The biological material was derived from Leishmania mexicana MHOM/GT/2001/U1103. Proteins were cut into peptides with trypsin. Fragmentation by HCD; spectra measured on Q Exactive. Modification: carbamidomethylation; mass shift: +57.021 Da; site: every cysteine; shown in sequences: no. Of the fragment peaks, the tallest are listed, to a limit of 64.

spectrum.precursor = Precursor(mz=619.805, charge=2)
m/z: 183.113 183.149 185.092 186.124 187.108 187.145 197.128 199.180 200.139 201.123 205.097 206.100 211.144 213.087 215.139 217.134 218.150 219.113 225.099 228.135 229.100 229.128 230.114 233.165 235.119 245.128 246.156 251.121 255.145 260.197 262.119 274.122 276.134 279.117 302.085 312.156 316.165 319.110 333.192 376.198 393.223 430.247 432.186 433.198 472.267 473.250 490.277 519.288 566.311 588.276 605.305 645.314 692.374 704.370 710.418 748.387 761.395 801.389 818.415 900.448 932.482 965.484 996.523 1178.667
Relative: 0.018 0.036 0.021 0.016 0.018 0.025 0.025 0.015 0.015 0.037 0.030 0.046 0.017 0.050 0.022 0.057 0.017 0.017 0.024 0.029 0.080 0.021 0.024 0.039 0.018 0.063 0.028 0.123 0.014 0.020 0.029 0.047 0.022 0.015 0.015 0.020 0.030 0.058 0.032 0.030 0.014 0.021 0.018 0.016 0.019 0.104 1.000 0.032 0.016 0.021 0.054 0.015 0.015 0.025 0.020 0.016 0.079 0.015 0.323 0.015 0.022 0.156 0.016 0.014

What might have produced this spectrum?
1. AAMFGGVDPFAR (confidence 99%)

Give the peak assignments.
ion	m/z
internal DP-CO	185.09
internal FG	205.10
internal DP	213.09
internal PF-CO	217.13
internal FA	219.11
y2-NH3	229.13
internal PF	245.13
y2	246.16
internal MF-CO	251.12
internal FGG	262.12
b3	274.12
internal MF	279.12
internal VDP	312.16
internal PFA	316.17
y3-NH3	376.20
y3	393.22
y4-H2O	472.27
y4-NH3	473.25
y4	490.28
y5-NH3	588.28
y5	605.31
y6	704.37
y7	761.40
y8-NH3	801.39
y8	818.42
y9	965.48

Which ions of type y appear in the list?
y2, y3, y4, y5, y6, y7, y8 and y9.

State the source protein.
Uncharacterized protein (LMXM_08_0860, E9AMG0), residues 277 to 288.